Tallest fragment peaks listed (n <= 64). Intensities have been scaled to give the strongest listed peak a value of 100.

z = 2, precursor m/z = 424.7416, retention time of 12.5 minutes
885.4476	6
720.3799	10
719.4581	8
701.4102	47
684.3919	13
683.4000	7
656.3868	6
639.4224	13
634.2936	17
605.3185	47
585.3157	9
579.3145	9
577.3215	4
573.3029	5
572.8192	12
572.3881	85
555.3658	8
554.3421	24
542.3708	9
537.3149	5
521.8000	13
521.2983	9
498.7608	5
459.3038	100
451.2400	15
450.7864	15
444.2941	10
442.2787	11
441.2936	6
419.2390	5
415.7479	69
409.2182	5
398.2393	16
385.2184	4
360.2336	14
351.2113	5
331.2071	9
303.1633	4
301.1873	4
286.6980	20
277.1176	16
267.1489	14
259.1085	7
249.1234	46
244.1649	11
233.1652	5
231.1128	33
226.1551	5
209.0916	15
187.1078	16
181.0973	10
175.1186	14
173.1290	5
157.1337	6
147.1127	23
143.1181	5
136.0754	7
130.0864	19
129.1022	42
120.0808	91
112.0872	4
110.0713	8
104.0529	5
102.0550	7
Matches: {"FFRPGPK": "99%"}
Chemical formula: C42H61N11O8 | Calculated mass: 847.4705 Da | Precursor error: -2.1 ppm | Intensity explained: 35% | Bonds covered: 6 of 6 | Species: Akkermansia muciniphila | Precursor neutral mass: 847.469 Da | Order taken from the database: none
Assigned peaks:
- imm F, 120.0808
- y6, 701.4102
- b5, 605.3185
- y1-H2O, 129.1022
- y5, 554.3421
- y1, 147.1127
- y1-NH3, 130.0864
- y4, 398.2393
- b3, 451.2400
- a2, 267.1489
- y2, 244.1649
- y6(2+), 351.2113
- y2-H2O, 226.1551
- y5-NH3, 537.3149
- a5, 577.3215
- b5(2+), 303.1633
- y3, 301.1873
- imm R-NH3, 112.0872

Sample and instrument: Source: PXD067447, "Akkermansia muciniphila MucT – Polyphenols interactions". The specimen is from Akkermansia muciniphila ATCC BAA-835. Sample details: strain: MucT (ATCC BAA-835); material: cells; medium: basal medium; treatment: vehicle control; time: 12 h. enzyme=trypsin. Setup: Orbitrap Exploris 480, HCD.